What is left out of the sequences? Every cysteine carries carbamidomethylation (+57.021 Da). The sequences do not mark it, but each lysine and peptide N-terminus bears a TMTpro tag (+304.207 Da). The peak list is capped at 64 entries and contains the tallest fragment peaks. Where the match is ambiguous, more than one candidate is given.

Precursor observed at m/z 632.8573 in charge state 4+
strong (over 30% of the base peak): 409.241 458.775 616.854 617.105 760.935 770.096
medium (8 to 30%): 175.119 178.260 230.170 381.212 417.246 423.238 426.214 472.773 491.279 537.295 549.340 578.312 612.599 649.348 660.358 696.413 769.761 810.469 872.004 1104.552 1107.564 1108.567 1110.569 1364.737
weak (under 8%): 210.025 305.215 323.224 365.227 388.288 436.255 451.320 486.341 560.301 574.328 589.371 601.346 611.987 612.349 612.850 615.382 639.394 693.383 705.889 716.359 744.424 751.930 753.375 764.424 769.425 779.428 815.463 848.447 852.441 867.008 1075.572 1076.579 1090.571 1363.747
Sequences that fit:
- GESAM(ox)LVENTKEEVIVR	probable
Mods: oxidation on M5
Chemical formula: C96[13C]14H188N24[15N]4O36S
Calculated mass: 2527.3813 Da
Mass error: +7.4 ppm
Matched intensity: 40%
Backbone bonds with an ion: 12 of 16
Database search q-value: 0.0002
Taxon: Mus musculus
Precursor neutral mass: 2527.400 Da
Stretches of unproven order: G1-E2, T10-K11, V14-V16
Ions assigned: p-CH4SO^4+ 13C = 617.11 | p-CH4SO^4+ = 616.85 | y10^2+ = 760.94 | y1 = 175.12 | b4 = 649.35 | y9^2+ = 696.41 | y11^2+ = 810.47 | b3 = 578.31 | b2 = 491.28 | y10-H2O^2+ = 751.93 | tag ion = 305.22 | y4 = 486.34 | y5 = 615.38 | y6 = 744.42 | y16-NH3^2+ = 1075.57 | y12^2+ = 867.01 | y8^2+ = 639.39 | b3-H2O = 560.30
Further peaks fit a co-eluting peptide: MIPSDLER (2+), giving y3 = 417.25 | b2 = 549.34 | y6 = 716.36 | b5 = 848.45 | b7 = 1090.57

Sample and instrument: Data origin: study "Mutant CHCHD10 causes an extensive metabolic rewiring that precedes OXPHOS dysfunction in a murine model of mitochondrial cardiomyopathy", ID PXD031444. The sample was prepared from Mus musculus. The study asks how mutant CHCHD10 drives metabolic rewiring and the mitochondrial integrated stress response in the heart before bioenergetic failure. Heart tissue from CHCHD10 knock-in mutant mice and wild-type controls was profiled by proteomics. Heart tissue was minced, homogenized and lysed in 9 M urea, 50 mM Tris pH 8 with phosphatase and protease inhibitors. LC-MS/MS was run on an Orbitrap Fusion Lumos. Experimental condition: material: heart. Peptides were produced with trypsin as the protease. Run on Orbitrap Fusion Lumos, fragmented with HCD.